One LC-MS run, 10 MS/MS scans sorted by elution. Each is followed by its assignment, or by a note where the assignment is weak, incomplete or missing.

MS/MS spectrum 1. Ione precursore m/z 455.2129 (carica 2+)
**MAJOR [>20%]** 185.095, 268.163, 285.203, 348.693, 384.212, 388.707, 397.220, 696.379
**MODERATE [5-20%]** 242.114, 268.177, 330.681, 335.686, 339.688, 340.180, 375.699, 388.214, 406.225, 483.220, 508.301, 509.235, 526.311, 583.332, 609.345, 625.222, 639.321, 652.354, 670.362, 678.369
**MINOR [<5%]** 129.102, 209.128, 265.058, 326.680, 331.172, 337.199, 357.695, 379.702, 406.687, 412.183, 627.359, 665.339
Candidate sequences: {"KRPGSTS(ph)P": "99%"}
Mods: phosphorylation on S7
Formula: C34H61N12O15P
Monoisotopic mass: 908.4117 Da
Precursor error: -0.5 ppm
Matched intensity: 33%
Bonds covered: 3 of 7
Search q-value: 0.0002
Fragment matches:
185.095,y(2)-H3PO4
242.114,PGS internal
265.058,y(2)-H2O
268.177,b(2)-NH3
285.203,b(2)
348.693,b(7)-H3PO4^2
406.225,prec-H3PO4^2
508.301,b(5)-H2O
526.311,b(5)
609.345,b(6)-H2O
625.222,y(6)
627.359,b(6)
696.379,b(7)-H3PO4

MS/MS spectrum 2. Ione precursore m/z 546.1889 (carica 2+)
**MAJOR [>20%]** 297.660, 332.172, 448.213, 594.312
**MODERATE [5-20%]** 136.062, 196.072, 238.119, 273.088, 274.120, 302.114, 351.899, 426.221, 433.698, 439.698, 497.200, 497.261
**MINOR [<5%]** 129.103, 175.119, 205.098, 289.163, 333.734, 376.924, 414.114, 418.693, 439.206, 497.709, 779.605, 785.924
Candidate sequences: {"S(ph)YS(ph)PAHNR": "80%", "SY(ph)S(ph)PAHNR": "15%"}
The site of the modification is ambiguous.
Fragment matches under the best match:
175.119,y(1)
289.163,y(2)
297.660,y(5)^2
332.172,y(6)-H3PO4^2
426.221,y(3)
497.200,prec-H3PO4^2
497.261,y(4)
594.312,y(5)

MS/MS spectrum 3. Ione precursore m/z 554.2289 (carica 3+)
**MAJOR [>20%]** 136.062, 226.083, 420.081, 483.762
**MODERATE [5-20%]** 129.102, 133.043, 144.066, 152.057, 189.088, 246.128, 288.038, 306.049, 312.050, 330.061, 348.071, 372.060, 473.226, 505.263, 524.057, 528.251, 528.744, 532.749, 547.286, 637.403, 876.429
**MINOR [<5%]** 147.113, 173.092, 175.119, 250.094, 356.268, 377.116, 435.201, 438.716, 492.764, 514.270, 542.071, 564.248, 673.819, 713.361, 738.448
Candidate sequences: {"DTC(cam)IQS(ph)PSKEC(cam)QK": "90%"}
Mods: carbamidomethylation on C3, phosphorylation on S6 and carbamidomethylation on C11
Formula: C62H106N19O28PS2
Monoisotopic mass: 1659.6634 Da
Precursor error: +0.9 ppm
Matched intensity: 12%
Bonds covered: 5 of 12
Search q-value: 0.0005
Fragment matches:
129.102,y(1)-H2O
133.043,C(cam) immonium
147.113,y(1)
189.088,a(2)
377.116,b(3)
435.201,y(3)
438.716,y(7)^2
473.226,y(8)-H3PO4^2
564.248,y(4)
673.819,y(11)-H3PO4^2
876.429,y(7)

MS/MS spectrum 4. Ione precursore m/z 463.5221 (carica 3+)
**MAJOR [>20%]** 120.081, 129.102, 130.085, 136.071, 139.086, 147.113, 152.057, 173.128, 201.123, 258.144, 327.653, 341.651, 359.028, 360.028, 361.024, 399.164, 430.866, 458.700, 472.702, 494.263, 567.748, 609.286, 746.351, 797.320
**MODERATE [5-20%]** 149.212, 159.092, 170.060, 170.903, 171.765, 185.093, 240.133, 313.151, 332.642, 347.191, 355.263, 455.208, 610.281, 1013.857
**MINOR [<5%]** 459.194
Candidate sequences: {"S(ph)PSQYHDFAEK": "65%", "SPS(ph)QYHDFAEK": "30%"}
The site of the modification is ambiguous.
Fragment matches under the best match:
120.081,F immonium
129.102,y(1)-H2O
130.085,y(1)-NH3
147.113,y(1)
258.144,y(2)-H2O
313.151,PSQ internal
341.651,b(6)-H3PO4^2
347.191,y(3)
399.164,b(7)-H3PO4^2
430.866,prec-H3PO4^3
455.208,y(7)^2
472.702,b(8)-H3PO4^2
494.263,y(4)
609.286,y(5)
746.351,y(6)
797.320,b(7)-H3PO4

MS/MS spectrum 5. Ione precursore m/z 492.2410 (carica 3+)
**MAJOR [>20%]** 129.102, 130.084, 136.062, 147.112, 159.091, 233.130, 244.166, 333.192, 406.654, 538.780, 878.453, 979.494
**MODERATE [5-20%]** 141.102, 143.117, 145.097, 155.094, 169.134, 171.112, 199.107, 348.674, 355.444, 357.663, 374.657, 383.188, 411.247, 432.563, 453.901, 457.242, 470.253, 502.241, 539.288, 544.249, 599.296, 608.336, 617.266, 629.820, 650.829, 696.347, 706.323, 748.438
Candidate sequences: {"KTAPTLS(ph)PEHWK": "99%"}
Mods: phosphorylation on S7
Formula: C64H100N17O21P
Monoisotopic mass: 1473.7017 Da
Precursor error: -0.4 ppm
Matched intensity: 48%
Bonds covered: 5 of 11
Fragment matches:
129.102,y(1)-H2O
130.084,y(1)-NH3
147.112,y(1)
159.091,W immonium
333.192,y(2)
348.674,y(5)^2
383.188,y(6)-H3PO4^2
470.253,y(3)
538.780,y(9)-H3PO4^2
599.296,y(4)
696.347,y(5)
878.453,y(7)-H3PO4
979.494,y(8)-H3PO4

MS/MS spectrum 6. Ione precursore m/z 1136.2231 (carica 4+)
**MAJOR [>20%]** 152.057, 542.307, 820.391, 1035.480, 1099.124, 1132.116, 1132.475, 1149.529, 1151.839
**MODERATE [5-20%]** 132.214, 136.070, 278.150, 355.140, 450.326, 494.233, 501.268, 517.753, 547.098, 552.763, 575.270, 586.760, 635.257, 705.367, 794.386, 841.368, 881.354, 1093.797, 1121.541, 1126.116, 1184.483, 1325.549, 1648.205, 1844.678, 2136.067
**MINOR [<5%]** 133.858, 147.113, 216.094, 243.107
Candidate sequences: {"RQSGLYDSQNPPTVNNC(cam)AQDRES(ph)PDGSYTEEQSQESEMK": "40%", "RQSGLYDSQNPPTVNNC(cam)AQDRESPDGS(ph)YTEEQSQESEMK": "10%", "RQSGLYDSQNPPT(ph)VNNC(cam)AQDRESPDGSYTEEQSQESEMK": "5%"}
The site of the modification is ambiguous.
Fragment matches under the best match:
147.113,y(1)
243.107,QN internal
278.150,y(2)
494.233,y(4)
542.307,b(5)
575.270,b(10)^2
705.367,b(6)
820.391,b(7)
1035.480,b(9)
1121.541,a(10)
1149.529,b(10)
1325.549,y(11)
1648.205,y(29)-H3PO4^2

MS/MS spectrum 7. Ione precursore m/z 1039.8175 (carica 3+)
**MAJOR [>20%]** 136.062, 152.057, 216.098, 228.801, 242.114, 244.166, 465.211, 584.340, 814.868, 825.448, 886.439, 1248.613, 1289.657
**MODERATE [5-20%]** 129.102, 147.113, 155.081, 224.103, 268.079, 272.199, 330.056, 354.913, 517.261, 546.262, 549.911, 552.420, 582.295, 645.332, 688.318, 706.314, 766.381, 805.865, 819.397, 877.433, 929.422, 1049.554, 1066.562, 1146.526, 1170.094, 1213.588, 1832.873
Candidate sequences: {"TNLTSQSSTTNLPGSPGSPGS(ph)PGSPGSPGSVPK": "70%", "TNLTSQSSTTNLPGSPGSPGSPGS(ph)PGSPGSVPK": "15%"}
The site of the modification is ambiguous.
Fragment matches under the best match:
129.102,y(1)-H2O
147.113,y(1)
155.081,PG internal
216.098,b(2)
224.103,PGS-H2O internal
242.114,PGS internal
244.166,y(2)
517.261,b(5)
584.340,y(6)
645.332,b(6)
805.865,y(18)-H2O^2
814.868,y(18)^2
819.397,b(8)
825.448,y(9)
886.439,y(21)-H3PO4^2
1066.562,y(12)
1248.613,b(12)
1289.657,y(15)-H3PO4

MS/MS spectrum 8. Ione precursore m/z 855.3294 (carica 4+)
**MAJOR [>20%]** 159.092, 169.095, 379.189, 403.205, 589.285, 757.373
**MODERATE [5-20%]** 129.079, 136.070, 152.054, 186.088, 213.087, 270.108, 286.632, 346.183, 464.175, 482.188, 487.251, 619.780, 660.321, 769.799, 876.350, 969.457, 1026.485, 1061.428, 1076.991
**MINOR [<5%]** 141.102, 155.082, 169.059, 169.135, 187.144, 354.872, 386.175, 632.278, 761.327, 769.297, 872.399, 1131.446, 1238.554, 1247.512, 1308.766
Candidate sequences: {"GQPGPNHEEDADS(ph)YENMDNPDGPDPAWGGGGR": "70%", "GQPGPNHEEDADSY(ph)ENMDNPDGPDPAWGGGGR": "20%"}
The site of the modification is ambiguous.
Fragment matches under the best match:
141.102,PA-CO internal
155.082,PG internal
159.092,W immonium
169.059,b(2)-NH3
169.095,PA internal
186.088,b(2)
213.087,PD internal
270.108,PDG internal
286.632,y(6)-NH3^2
346.183,y(4)
379.189,y(8)^2
386.175,y(5)-NH3
403.205,y(5)
482.188,PDGPD internal
589.285,y(6)
619.780,y(13)^2
632.278,PGPNHE internal
660.321,y(7)
757.373,y(8)
872.399,y(9)
969.457,y(10)
1026.485,y(11)
1061.428,b(10)
1238.554,y(13)

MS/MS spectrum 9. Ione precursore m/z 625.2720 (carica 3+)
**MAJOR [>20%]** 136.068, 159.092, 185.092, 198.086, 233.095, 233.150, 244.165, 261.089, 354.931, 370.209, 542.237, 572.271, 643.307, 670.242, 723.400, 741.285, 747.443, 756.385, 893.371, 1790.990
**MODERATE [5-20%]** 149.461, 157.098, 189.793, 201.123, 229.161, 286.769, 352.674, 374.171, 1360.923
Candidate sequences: {"EMLWGSSTQLASDGS(ph)PK": "99%"}
Mods: phosphorylation on S15
Formula: C76H121N20O31PS
Monoisotopic mass: 1872.7965 Da
Precursor error: -1.2 ppm
Matched intensity: 54%
Bonds covered: 6 of 16
Fragment matches:
157.098,y(3)-H3PO4^2
159.092,W immonium
233.095,a(2)
244.165,y(2)
261.089,b(2)
370.209,y(4)-H3PO4
374.171,b(3)
542.237,y(10)^2
643.307,y(7)-H3PO4
670.242,y(6)
741.285,y(7)
756.385,y(8)-H3PO4

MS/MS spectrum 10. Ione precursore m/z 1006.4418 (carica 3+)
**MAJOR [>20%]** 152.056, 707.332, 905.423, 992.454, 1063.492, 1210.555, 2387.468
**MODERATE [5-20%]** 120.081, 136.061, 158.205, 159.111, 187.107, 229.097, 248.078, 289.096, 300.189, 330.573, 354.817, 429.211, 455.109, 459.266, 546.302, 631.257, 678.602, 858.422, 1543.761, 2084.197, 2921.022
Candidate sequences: {"SVITYS(ph)PTTGTC(cam)QMSLFASPTSSEEQK": "45%", "SVITYSPTTGTC(cam)QMS(ph)LFASPTSSEEQK": "10%", "SVITYSPT(ph)TGTC(cam)QMSLFASPTSSEEQK": "5%", "SVITYSPTT(ph)GTC(cam)QMSLFASPTSSEEQK": "5%"}
The site of the modification is ambiguous.
Fragment matches under the best match:
120.081,F immonium
159.111,a(2)
187.107,b(2)
289.096,C(cam)Q internal
300.189,b(3)
546.302,b(5)-H2O
631.257,PTSSEE internal
707.332,y(6)
905.423,y(8)
992.454,y(9)
1063.492,y(10)
1210.555,y(11)

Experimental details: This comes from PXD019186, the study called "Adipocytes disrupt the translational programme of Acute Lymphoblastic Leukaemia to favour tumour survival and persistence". Taxonomy: Homo sapiens. The study asks how bone marrow adipocytes change the signalling of acute lymphoblastic leukaemia cells. Nalm-6 cells were co-cultured with 3T3-L1 adipocytes or pre-adipocytes for 24 or 72 h, then profiled by label-free phosphoproteomics. There were two biological replicates per condition, each injected twice. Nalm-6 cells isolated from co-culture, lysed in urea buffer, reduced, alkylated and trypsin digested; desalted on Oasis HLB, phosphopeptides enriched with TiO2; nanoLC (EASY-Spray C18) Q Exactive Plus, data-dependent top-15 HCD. The sample: strain: Nalm-6; material: leukaemia cells isolated from co-culture; health: acute lymphoblastic leukaemia; medium: RPMI 1640 with 10% FBS; extract: phosphopeptides (TiO2 enrichment). The digestion used trypsin.